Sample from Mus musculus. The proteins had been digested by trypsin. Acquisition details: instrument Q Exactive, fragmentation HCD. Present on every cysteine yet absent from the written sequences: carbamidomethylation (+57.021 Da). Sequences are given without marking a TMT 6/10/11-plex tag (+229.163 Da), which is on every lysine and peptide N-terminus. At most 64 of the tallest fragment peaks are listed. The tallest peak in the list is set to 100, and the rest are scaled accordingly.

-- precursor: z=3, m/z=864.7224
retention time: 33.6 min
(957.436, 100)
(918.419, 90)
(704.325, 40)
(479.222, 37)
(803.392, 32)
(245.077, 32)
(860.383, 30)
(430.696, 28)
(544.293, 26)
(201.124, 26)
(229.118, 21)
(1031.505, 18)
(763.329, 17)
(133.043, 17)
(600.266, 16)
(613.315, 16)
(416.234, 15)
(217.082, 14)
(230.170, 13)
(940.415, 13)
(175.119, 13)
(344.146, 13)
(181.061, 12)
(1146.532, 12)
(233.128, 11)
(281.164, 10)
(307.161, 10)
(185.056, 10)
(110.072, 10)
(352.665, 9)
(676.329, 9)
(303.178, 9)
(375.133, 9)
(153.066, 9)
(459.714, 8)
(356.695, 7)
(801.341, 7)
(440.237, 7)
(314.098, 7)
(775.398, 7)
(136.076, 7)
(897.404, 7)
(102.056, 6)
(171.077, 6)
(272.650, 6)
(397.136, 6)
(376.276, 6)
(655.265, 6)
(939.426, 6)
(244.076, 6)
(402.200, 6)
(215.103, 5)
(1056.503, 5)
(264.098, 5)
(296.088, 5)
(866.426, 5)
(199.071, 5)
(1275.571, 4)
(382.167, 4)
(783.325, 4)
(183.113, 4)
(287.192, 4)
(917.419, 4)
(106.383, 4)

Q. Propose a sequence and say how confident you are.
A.
1. GEQCVDIDECTVPPYCHQR [99%]

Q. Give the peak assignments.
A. 175.119 (y1), 303.178 (y2), 440.237 (y3), 600.266 (y4), 763.329 (y5), 382.167 (y5²⁺), 860.383 (y6), 430.696 (y6²⁺), 957.436 (y7), 479.222 (y7²⁺), 1056.503 (y8), 287.192 (b1), 416.234 (b2), 544.293 (b3), 704.325 (b4), 803.392 (b5), 918.419 (b6), 1031.505 (b7), 1146.532 (b8), 1275.571 (b9), 940.415 (y7-NH3), 676.329 (a4), 775.398 (a5), 183.113 (internal TV-H2O), 201.124 (internal TV), 215.103 (internal VD), 217.082 (internal DE-CO), 229.118 (internal DI), 245.077 (internal DE), 344.146 (internal DID), 375.133 (internal CVD), 655.265 (internal PPYCH), 783.325 (internal PPYCHQ), 102.056 (immonium E), 110.072 (immonium H), 133.043 (immonium C(cam)), 136.076 (immonium Y), 230.170 (tag ion)

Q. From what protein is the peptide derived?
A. EGF-containing fibulin-like extracellular matrix protein 1 (Efemp1, Q8BPB5), residues 209 to 227.